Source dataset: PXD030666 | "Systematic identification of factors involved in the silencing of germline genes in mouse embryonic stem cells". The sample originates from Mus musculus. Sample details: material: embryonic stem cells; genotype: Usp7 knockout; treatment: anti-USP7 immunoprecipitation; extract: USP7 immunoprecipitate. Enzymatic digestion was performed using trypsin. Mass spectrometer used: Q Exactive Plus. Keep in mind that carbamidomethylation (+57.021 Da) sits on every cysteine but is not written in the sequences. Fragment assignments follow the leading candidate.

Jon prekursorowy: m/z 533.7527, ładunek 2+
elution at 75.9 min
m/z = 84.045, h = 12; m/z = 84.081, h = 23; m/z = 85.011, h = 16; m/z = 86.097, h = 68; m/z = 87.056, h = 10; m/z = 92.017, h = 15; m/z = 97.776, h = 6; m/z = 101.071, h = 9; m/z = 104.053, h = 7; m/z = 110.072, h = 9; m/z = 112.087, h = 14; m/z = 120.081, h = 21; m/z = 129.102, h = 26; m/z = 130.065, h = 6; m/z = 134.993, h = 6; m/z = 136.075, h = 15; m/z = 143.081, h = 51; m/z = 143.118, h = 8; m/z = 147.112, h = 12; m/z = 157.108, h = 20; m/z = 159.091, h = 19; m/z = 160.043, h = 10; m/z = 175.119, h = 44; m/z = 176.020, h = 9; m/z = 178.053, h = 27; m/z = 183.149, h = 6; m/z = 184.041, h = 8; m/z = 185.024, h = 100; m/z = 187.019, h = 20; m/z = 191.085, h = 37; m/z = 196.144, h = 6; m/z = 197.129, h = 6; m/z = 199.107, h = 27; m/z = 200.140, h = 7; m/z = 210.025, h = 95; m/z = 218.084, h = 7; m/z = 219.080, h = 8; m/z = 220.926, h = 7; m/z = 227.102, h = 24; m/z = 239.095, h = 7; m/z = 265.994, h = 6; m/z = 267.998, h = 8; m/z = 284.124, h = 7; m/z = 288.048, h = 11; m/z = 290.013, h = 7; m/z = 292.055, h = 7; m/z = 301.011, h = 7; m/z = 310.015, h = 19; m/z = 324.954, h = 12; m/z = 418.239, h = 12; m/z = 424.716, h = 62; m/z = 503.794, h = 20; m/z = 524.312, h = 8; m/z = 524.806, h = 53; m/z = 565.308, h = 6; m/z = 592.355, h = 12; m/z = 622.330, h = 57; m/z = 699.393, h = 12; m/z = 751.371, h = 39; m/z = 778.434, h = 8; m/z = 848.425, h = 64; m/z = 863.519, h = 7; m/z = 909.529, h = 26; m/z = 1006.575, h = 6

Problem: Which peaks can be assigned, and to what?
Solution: 84.045 E-H2O immonium; 104.053 M immonium; 112.087 R-NH3 immonium; 120.081 F immonium; 157.108 y1-H2O; 175.119 y1; 191.085 a2; 219.080 b2; 284.124 internal PEG; 418.239 y4; 424.716 y8++; 565.308 y5; 622.330 y6; 751.371 y7; 848.425 y8

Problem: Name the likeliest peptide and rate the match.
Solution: SMPEGFGVSR
Assignment confidence: almost certain, 99%

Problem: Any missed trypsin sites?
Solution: No site was missed.

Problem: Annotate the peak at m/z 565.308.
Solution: Peak m/z 565.308 -> y5: the last 5 residues (FGVSR), charge 1+.

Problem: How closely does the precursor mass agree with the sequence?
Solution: The error is -0.5 ppm, given a calculated m/z of 533.7529.

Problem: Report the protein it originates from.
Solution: Signal-induced proliferation-associated 1-like protein 1 (Sipa1l1, Q8C0T5), residues 1170 to 1179.